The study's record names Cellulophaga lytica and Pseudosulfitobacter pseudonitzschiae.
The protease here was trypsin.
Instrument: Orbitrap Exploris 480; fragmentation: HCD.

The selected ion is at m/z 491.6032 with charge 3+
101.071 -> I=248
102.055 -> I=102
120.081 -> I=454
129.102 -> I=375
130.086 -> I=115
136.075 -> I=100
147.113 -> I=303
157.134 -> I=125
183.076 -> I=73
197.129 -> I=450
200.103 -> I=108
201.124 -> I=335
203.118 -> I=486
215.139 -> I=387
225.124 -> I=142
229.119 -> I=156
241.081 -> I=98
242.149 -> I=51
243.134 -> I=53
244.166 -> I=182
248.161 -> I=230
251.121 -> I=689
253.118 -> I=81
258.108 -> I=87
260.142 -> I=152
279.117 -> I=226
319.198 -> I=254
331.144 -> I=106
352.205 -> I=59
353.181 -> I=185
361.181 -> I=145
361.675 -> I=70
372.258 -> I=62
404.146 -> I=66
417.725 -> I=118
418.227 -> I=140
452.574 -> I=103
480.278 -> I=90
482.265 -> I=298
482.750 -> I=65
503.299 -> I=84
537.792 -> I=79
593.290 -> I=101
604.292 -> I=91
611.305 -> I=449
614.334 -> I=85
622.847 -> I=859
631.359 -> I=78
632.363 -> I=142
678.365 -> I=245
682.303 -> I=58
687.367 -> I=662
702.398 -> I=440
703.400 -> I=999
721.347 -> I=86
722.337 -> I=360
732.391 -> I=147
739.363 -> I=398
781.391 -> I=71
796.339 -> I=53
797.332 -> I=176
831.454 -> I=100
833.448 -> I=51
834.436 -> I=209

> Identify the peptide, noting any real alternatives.
1. VEGLDKVKADEAAK [99%]

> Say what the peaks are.
mz,ion
622.847,y12(2+)
687.367,y13(2+)
129.102,y1-18
201.124,a2
147.113,y1
678.365,y13-18(2+)
229.119,b2
732.391,y7
418.227,y4
130.086,y1-17
102.055,Imm-E
831.454,y8
604.292,y6
480.278,y9(2+)
614.334,y12-17(2+)
537.792,y10(2+)
Apparently also in the isolation window: FMAQMKPK, 2+, precursor 490.76. Ions: y2 244.166, b2 279.117, y3 372.258, y4 503.299, y5 631.359, y6 702.398